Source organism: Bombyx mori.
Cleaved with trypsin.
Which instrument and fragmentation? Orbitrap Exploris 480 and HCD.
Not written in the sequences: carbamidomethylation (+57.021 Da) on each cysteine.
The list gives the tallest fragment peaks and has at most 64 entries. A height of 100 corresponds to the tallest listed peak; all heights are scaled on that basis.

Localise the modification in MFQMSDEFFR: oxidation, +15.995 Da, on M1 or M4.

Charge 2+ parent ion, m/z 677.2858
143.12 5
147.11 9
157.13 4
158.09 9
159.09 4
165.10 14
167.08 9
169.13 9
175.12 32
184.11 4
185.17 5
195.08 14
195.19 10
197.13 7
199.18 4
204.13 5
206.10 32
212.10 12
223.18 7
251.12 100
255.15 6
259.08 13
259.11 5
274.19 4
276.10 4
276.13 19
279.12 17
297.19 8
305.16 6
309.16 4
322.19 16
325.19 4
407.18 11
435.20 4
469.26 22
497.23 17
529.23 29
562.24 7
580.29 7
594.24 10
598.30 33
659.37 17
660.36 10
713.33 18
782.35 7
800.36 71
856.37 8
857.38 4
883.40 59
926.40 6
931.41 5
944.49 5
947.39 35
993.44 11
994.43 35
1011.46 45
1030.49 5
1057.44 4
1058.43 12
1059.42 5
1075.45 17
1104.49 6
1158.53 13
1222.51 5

The observation of b2 at 279.12, y7 at 947.39 and y8 at 1075.45 is consistent with M4 and inconsistent with M1. The modification is located at M4, i.e. MFQM[Oxidation]SDEFFR.

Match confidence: confident
Fragment matches: {"y1-NH3": 158.09, "y1": 175.12, "a2": 251.12, "int. QM[Oxidation]": 276.10, "int. FQ": 276.13, "b2": 279.12, "y2-NH3": 305.16, "y2": 322.19, "b3": 407.18, "y3": 469.26, "y8-H2O^2": 529.23, "y4-H2O": 580.29, "y4": 598.30, "y5": 713.33, "y6-H2O": 782.35, "y6": 800.36, "y7-CH4SO": 883.40, "y7": 947.39, "y8-CH4SO": 1011.46, "y8-H2O": 1057.44, "y8-NH3": 1058.43, "y8": 1075.45, "y9-CH4SO": 1158.53, "y9": 1222.51}